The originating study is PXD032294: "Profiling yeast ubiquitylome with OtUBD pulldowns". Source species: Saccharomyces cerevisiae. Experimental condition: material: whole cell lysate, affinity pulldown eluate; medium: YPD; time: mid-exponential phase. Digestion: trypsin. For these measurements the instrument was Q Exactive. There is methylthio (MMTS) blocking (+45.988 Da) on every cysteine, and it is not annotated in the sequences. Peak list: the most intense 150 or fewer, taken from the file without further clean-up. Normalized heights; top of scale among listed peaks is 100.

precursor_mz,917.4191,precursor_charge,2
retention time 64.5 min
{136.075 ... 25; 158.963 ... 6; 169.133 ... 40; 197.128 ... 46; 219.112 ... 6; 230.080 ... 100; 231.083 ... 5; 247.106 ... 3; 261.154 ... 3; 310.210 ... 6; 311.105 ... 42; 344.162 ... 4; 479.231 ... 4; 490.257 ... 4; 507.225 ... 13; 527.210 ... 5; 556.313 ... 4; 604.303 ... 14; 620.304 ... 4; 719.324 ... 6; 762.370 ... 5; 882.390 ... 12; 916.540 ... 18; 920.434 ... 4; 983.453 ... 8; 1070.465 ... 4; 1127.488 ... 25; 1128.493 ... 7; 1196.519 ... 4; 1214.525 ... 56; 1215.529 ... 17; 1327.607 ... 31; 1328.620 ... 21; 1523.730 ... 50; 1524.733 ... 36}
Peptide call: YM(ox)PVISGSTYDNTQNK
Confidence: 99%
Modifications: oxidation on M2; Formula: C78H120N20O29S; Mass error: -0.8 ppm; Share of listed intensity explained: 77%; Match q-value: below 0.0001; Protein's organism: Saccharomyces cerevisiae; Precursor neutral mass: 1832.824 Da
Fragment annotation: immonium Y at 136.075 | internal PV-CO at 169.133 | internal PV at 197.128 | b2-CH4SO at 247.106 | y2 at 261.154 | internal PVI at 310.210 | b2 at 311.105 | internal M(ox)PV at 344.162 | a4 at 479.231 | y4 at 490.257 | b4 at 507.225 | b5-CH4SO at 556.313 | y5 at 604.303 | b5 at 620.304 | y6 at 719.324 | y14^2 at 762.370 | y7 at 882.390 | y8 at 983.453 | y9 at 1070.465 | y10 at 1127.488 | y10 iso1 at 1128.493 | y11-H2O at 1196.519 | y11 at 1214.525 | y11 iso1 at 1215.529 | y12 at 1327.607 | y12 iso1 at 1328.620 | y14 at 1523.730 | y14 iso1 at 1524.733